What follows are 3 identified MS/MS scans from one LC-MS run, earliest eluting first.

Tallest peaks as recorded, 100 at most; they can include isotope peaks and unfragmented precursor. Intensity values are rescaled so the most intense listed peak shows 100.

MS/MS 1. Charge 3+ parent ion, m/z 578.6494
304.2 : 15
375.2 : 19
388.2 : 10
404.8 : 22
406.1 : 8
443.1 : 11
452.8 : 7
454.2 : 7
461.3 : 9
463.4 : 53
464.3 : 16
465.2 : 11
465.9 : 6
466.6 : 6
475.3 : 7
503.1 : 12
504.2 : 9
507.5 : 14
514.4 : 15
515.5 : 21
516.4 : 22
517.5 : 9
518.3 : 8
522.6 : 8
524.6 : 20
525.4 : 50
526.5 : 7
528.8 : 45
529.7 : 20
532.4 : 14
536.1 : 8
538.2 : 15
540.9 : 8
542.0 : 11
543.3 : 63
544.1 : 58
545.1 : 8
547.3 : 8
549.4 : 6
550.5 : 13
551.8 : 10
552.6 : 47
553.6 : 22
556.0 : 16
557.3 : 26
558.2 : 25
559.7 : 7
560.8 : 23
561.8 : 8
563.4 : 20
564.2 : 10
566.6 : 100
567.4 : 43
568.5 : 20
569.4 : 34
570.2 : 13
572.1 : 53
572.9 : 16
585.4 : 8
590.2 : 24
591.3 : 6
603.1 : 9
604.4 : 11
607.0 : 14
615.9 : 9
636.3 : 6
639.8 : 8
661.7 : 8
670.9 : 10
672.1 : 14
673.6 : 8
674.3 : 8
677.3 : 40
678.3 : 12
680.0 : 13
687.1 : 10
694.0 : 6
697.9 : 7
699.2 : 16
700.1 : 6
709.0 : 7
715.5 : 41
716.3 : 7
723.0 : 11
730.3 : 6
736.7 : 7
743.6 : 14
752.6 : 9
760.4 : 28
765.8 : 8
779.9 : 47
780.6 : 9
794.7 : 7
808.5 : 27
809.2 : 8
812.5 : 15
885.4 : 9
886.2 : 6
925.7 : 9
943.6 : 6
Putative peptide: TIKNEILLMSSQAER via the M+1 peak
Posterior probability: 0.99
Modified residues: none
Peak identities:
- 463.4: b(8)^2+
- 779.9: b(14)^2+
- 528.8: b(9)^2+
- 715.5: b(13)^2+
- 677.3: y(6)
- 808.5: y(7)
- 590.2: y(5)
- 404.8: y(7)^2+
- 375.2: y(3)
- 304.2: y(2)
- 812.5: b(7)
- 680.0: b(12)^2+
- 678.3: y(6) M+1
- 503.1: y(4)
- 925.7: b(8)
- 615.9: b(11)^2+
- 461.3: y(8)^2+
- 591.3: y(5) M+1

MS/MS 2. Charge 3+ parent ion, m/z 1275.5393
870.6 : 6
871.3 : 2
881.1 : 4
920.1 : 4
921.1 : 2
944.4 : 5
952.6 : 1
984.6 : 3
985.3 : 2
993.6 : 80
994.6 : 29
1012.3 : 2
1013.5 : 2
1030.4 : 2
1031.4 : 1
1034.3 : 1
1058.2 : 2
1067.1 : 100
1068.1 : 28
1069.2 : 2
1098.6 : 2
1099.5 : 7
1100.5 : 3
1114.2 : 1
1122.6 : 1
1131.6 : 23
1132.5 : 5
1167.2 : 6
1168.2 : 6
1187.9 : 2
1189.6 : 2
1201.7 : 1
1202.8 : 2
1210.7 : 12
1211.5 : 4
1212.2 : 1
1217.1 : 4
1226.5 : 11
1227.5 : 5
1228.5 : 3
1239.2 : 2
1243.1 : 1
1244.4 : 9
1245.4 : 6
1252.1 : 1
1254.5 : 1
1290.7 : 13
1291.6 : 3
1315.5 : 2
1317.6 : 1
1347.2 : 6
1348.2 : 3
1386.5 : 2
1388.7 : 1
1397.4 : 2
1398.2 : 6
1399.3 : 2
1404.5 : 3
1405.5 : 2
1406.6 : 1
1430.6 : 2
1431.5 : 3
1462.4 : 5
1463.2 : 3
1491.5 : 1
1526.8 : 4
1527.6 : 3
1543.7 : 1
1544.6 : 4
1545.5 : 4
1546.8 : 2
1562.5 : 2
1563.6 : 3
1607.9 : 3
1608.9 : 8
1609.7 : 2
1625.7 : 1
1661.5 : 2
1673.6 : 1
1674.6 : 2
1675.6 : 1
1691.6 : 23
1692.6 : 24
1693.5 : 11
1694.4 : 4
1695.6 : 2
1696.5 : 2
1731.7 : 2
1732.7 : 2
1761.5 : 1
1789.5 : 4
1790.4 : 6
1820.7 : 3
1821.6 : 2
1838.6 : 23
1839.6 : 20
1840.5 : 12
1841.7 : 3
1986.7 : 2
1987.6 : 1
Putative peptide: C[+57.0215]GEYVYEETIC[+57.0215]SAEFPQGC[+57.0215]IDSESPKPDAAADVE via the M+1 peak
Posterior probability: 0.99
Modified residues: carbamidomethylation on C1, carbamidomethylation on C11 and carbamidomethylation on C19
Peak identities:
- 1067.1: y(20)^2+
- 993.6: y(19)^2+
- 1692.6: b(14) M+1
- 1838.6: b(15)
- 1131.6: y(21)^2+
- 1691.6: b(14)
- 1839.6: b(15) M+1
- 1290.7: y(24)^2+
- 1210.7: y(23)^2+
- 1226.5: b(10)-18
- 1244.4: b(10)
- 1099.5: y(11)
- 1245.4: b(10) M+1
- 1167.2: y(22)^2+
- 1347.2: y(25)^2+
- 1227.5: b(10)-18 M+1
- 1544.6: b(13)-18
- 1404.5: b(11)
- 1820.7: b(15)-18
- 1100.5: y(11) M+1
- 1563.6: b(13) M+1
- 1562.5: b(13)
- 1430.6: y(14)
- 1821.6: b(15)-18 M+1
- 1405.5: b(11) M+1

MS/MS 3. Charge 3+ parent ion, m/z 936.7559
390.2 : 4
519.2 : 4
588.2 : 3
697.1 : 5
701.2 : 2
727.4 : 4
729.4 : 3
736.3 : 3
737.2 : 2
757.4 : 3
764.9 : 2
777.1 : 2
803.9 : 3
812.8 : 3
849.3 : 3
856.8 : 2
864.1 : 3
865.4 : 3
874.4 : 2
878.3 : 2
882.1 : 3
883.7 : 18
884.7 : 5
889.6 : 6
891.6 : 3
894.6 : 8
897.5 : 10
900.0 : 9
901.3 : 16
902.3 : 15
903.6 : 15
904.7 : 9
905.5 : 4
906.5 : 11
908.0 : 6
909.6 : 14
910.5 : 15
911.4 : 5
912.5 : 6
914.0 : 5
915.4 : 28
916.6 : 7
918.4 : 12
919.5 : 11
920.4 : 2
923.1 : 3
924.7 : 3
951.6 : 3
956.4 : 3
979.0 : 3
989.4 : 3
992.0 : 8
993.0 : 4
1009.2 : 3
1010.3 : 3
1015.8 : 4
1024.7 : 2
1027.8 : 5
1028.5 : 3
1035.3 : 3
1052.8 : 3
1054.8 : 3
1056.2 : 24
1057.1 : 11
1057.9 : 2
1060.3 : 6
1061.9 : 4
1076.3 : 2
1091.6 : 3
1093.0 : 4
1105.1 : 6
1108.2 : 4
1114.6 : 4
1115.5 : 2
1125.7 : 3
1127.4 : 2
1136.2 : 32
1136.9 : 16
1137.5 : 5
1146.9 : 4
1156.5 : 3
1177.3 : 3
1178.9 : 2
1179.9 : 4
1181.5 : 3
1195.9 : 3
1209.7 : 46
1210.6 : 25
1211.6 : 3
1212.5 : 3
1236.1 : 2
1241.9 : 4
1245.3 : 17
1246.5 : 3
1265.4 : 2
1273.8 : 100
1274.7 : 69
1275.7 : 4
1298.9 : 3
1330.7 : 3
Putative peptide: TC[+57.0215]GAFC[+57.0215]GALAALSAM[+15.9949]YGEERPSTQDK via the M+1 peak
Posterior probability: 0.99
Modified residues: carbamidomethylation on C2, carbamidomethylation on C6 and oxidation on M15
Peak identities:
- 1273.8: y(24)^2+ or b(24)^2+
- 1209.7: y(22)^2+ or b(23)^2+
- 1136.2: y(21)^2+
- 915.4: b(18)-18^2+
- 1056.2: y(20)^2+
- 1245.3: y(23)^2+
- 900.0: y(16)^2+
- 992.0: y(18)^2+

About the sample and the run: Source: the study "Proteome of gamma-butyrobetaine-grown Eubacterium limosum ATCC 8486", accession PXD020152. The sample derives from Eubacterium limosum. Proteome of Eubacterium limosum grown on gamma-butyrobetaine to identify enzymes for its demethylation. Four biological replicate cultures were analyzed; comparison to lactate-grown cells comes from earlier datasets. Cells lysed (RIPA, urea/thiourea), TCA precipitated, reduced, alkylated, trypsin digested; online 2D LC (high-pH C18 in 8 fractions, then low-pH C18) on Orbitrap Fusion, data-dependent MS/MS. Sample conditions: strain: ATCC 8486; genome: CP019962.1; material: cells; treatment: gamma-butyrobetaine as growth substrate; dose: 50 mM; medium: defined anaerobic low salt medium. The peptides result from digestion with trypsin. Source instrument: Orbitrap Fusion. Fragment masses are of low resolution, good to about 0.5 m/z.